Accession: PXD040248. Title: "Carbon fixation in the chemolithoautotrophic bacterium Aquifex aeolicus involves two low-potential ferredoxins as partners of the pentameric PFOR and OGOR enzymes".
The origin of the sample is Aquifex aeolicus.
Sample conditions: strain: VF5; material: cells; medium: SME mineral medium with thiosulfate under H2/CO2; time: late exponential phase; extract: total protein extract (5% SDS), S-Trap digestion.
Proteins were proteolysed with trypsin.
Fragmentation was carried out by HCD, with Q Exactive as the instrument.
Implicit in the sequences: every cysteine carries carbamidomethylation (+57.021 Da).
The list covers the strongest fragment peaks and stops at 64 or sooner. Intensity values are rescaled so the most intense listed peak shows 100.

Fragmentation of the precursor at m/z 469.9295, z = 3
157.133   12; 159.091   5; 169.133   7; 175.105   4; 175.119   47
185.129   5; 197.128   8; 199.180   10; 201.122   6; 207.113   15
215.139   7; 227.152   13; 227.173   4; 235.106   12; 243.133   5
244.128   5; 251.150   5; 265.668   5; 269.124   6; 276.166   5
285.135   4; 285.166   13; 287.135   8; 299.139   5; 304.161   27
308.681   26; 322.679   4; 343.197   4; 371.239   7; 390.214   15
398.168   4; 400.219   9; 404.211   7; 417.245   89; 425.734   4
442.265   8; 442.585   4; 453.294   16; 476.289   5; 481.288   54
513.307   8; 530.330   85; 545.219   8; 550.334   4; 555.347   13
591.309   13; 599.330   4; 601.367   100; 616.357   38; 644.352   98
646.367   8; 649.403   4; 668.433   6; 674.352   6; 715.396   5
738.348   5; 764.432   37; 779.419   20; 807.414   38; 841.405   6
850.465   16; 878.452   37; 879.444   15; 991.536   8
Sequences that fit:
#1 AGRPVYYALLER (99%)
Mods: none; Chemical formula: C65H102N18O17; Calculated mass: 1406.7670 Da; Share of listed intensity explained: 78%; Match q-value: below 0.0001; Organism: Aquifex aeolicus; Measured neutral mass: 1406.767 Da; Order not fixed by the main ion series: A1-R3, P4-V5
Ion assignments: {"int. AL-CO": 157.133, "int. PV-CO": 169.133, "y1": 175.119, "int. AL": 185.129, "int. PV": 197.128, "int. LL-CO": 199.180, "int. YA-CO": 207.113, "int. LE-CO": 215.139, "int. LL": 227.173, "int. YA": 235.106, "int. LE": 243.133, "y4++": 265.668, "b3": 285.166, "y2-NH3": 287.135, "y2": 304.161, "b6++": 322.679, "int. YYA": 398.168, "y3-NH3": 400.219, "b7++": 404.211, "y3": 417.245, "a5": 453.294, "b5": 481.288, "y4-NH3": 513.307, "y4": 530.330, "y5": 601.367, "a6": 616.357, "b6": 644.352, "y6": 764.432, "a7": 779.419, "b7": 807.414, "b8": 878.452, "b9": 991.536}
Further peaks fit a co-eluting peptide: KDVVILM[Oxidation]DSLTR, charge 3, m/z 469.26; its peaks: b2 244.128, y2 276.166, b3 343.197, b4 442.265, b5 555.347, y5 591.309, b6 668.433, y6 738.348